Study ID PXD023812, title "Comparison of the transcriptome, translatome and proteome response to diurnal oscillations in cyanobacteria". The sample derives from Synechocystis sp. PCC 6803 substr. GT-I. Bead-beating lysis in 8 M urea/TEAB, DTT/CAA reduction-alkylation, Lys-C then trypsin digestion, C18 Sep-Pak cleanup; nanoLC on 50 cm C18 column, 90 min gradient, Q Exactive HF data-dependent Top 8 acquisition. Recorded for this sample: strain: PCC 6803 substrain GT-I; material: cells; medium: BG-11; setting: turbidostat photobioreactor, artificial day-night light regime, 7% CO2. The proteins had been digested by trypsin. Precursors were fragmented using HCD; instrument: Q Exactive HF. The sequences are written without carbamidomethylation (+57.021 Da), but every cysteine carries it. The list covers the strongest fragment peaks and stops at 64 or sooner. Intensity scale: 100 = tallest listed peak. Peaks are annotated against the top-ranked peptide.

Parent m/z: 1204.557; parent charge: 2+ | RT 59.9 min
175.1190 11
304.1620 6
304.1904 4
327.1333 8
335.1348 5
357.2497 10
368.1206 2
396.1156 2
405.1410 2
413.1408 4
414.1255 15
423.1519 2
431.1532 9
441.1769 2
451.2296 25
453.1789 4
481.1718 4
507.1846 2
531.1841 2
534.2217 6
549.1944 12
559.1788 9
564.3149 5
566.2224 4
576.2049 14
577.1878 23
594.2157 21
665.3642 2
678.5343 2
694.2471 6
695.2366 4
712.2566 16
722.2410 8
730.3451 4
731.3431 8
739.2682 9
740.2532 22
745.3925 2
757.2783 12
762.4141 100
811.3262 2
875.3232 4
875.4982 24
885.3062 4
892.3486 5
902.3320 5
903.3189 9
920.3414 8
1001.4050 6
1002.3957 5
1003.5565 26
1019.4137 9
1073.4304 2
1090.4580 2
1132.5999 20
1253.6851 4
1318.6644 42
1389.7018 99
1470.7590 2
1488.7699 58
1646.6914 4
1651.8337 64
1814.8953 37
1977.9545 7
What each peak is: 175.1190 y(1), 304.1620 y(2), 451.2296 y(3), 564.3149 y(4), 665.3642 y(5), 762.4141 y(6), 875.4982 y(7), 1003.5565 y(8), 1132.5999 y(9), 1318.6644 y(11), 1389.7018 y(12), 1488.7699 y(13), 1651.8337 y(14), 1814.8953 y(15), 1977.9545 y(16), 431.1532 b(5), 594.2157 b(6), 757.2783 b(7), 920.3414 b(8), 1019.4137 b(9), 1090.4580 b(10), 1646.6914 b(15), 745.3925 y(6)-NH3, 1470.7590 y(13)-H2O, 413.1408 b(5)-H2O, 414.1255 b(5)-NH3, 576.2049 b(6)-H2O, 577.1878 b(6)-NH3, 739.2682 b(7)-H2O, 740.2532 b(7)-NH3, 902.3320 b(8)-H2O, 903.3189 b(8)-NH3, 1001.4050 b(9)-H2O, 1073.4304 b(10)-NH3, 566.2224 a(6), 892.3486 a(8), 327.1333 internal-YY, 335.1348 internal-GNY, 441.1769 internal-NYY
Best candidate: SGDGNYYYVADAEQLPTIFER
Posterior probability: 0.99
Calculated monoisotopic mass: 2407.0968 Da
Share of listed intensity explained: 85%
Cleavages seen: 15 of 20
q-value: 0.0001
Source protein: Slr7060 protein (slr7060, Q6ZED8)
Position in protein: 195-215
Taxon: Synechocystis sp.